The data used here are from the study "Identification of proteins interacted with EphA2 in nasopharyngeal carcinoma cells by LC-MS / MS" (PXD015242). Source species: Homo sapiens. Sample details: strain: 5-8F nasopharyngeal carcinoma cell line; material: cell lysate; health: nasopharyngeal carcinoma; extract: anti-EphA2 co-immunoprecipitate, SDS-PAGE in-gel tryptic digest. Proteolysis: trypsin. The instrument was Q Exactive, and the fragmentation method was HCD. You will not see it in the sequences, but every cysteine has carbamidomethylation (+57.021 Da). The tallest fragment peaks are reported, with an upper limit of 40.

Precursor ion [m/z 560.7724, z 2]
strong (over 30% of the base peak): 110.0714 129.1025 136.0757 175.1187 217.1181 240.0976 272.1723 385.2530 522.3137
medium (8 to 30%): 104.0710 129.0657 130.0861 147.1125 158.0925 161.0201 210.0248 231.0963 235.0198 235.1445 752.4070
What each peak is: 175.1187 (y(1) +R), 272.1723 (y(2) +P), 385.2530 (y(3) +I), 522.3137 (y(4) +H), 752.4070 (y(6) +TE), 240.0976 (b(2) +[Gln->pyro-Glu]-QQ), 158.0925 (y(1)-NH3), 231.0963 (int(ET)), 110.0714 (H immonium)
Top hit: [Gln->pyro-Glu]-QQETEHIPR
Estimated confidence: 99%
Theoretical neutral mass: 1119.5309 Da
Matched intensity: 57%
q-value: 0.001
Measured neutral mass: 1119.530 Da
Residues the ladder does not order: Q1-Q2, T4-E5